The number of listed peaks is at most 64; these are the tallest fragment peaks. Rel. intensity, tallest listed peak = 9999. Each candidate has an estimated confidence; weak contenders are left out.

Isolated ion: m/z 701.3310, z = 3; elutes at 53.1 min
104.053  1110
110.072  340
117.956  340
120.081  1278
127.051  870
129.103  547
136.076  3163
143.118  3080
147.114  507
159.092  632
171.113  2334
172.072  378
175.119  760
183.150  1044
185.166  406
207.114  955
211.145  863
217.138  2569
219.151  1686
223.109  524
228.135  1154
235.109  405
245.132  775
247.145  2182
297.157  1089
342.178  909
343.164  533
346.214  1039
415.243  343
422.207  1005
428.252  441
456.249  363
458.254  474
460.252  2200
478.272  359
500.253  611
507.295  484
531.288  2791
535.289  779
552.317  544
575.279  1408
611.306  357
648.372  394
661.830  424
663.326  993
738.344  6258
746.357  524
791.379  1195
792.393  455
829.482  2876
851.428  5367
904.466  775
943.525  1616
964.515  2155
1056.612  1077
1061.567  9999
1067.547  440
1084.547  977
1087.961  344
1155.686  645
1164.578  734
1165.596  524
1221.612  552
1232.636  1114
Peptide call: MLSFEGDTGPYLQYTHSR - 99%
Precursor error: +6.5 ppm; Cleavages seen: 10 of 17; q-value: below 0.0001; Protein's organism: Saccharomyces cerevisiae; Order not shown by the fragments: M1-L2, S3-D7, T15-S17
Fragment matches:
- immonium Y, 136.08
- a2+, 217.14
- immonium F, 120.08
- y6+, 791.38
- immonium M, 104.05
- y5+, 663.33
- b2+, 245.13
- y7+, 904.47
- y1+, 175.12
- y9+, 1164.58
- y4+, 500.25
- y10+, 1221.61
- y8+, 1067.55
- y11++, 661.83
- y10++, 611.31
- immonium H, 110.07
Likely also present: GLGNPLLYDGVER, 2+, precursor 701.87. Ions: b2+ 171.11, b3+ 228.14, b4+ 342.18, y4+ 460.25, b6+ 552.32, y5+ 575.28, y6+ 738.34, y7+ 851.43, y8+ 964.52, y9+ 1061.57, y11+ 1232.64

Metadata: The biological source of the sample is Saccharomyces cerevisiae. Recorded for this sample: material: mitochondria; genotype: wild type; method: Orbitrap Exploris 480, DDA positive mode. Cleavage enzyme: trypsin. Fragmented using HCD.